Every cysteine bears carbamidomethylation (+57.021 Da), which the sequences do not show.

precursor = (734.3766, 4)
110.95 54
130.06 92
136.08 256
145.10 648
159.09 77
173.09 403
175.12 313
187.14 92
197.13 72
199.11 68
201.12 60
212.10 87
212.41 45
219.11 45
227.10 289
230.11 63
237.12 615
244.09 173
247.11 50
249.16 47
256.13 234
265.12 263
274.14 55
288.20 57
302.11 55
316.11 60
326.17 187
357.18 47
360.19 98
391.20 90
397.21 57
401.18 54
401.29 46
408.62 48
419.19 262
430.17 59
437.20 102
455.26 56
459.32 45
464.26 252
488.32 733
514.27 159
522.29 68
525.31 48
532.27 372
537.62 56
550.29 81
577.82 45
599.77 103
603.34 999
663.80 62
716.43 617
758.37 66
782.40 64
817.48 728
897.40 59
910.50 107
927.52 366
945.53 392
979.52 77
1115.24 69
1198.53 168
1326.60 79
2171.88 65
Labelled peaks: y1 = 175.12; y2 = 288.20; y3 = 401.29; y4 = 488.32; y5 = 603.34; y6 = 716.43; y7 = 817.48; y8 = 945.53; b2 = 173.09; b3 = 274.14; b4 = 437.20; b5 = 550.29; y8-H2O = 927.52; y8-H2O++ = 464.26; b3-H2O = 256.13; b4-H2O = 419.19; b5-H2O = 532.27; b7-H2O = 758.37; a2 = 145.10; a5 = 522.29; PE-CO internal = 199.11; SL internal = 201.12; QT-H2O internal = 212.10; PE internal = 227.10; QT internal = 230.11; TY-CO internal = 237.12; QD internal = 244.09; TY-H2O internal = 247.11; TY internal = 265.12; DW internal = 302.11; PEV internal = 326.17; DQI internal = 357.18; PEVA internal = 397.21; QDW internal = 430.17; imm(Y) = 136.08; imm(W) = 159.09
Suggested sequence: TATYLPEVAKEQDWDQIQTIDSLLR as its M+1 isotope
Estimated probability: 0.90
Mods: none
Calculated monoisotopic mass: 2932.4818 Da
Matched intensity: 82%
Cleavages seen: 12 of 24
Source protein: AMMECR1-like protein (AMMECR1L, Q6DCA0)
Protein positions: 230-254
Species: Homo sapiens
Observed mass: 2933.477 Da (M+1 peak)

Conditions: The sample analysed here came from Homo sapiens. Digestion: trypsin. Fragmentation = HCD.